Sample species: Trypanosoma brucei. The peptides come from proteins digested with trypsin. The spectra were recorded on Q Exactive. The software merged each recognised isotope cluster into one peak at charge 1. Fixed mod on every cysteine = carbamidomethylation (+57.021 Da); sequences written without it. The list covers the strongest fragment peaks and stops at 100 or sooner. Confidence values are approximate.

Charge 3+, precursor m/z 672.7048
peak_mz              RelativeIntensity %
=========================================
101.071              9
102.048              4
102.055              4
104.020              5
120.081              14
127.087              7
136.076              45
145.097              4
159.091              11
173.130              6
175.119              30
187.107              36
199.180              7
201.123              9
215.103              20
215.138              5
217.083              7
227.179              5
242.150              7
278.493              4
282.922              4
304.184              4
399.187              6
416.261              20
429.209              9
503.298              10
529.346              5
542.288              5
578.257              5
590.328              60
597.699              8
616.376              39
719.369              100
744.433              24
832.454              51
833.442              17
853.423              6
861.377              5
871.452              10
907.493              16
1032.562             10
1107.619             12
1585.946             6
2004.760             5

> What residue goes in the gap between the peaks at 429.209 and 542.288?
That is a gap of 113.079, so it matches leucine or isoleucine (L/I) (residue mass 113.084).

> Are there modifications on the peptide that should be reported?
No, nothing to report.

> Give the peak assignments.
101.071 is imm. Q | 102.055 is imm. E | 145.097 is a2 | 173.130 is internal LS-CO | 175.119 is y1 | 201.123 is internal LS | 217.083 is internal SE | 242.150 is internal QL | 416.261 is y3 | 429.209 is b4 | 503.298 is y4 | 542.288 is b5 | 590.328 is y5 | 719.369 is y6 | 832.454 is y7 | 871.452 is b8 | 1032.562 is y9

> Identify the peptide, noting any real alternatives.
TAQQLLSELSLIESSLQR (99%)

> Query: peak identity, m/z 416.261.
The ion y3 accounts for m/z 416.261: the last 3 residues (LQR), charge 1+.

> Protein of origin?
SNARE protein, putative (Tb10.61.0870, Q387W3), residues 98 to 115.

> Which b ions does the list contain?
b4, b5 and b8.

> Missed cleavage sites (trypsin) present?
Missed sites: 0.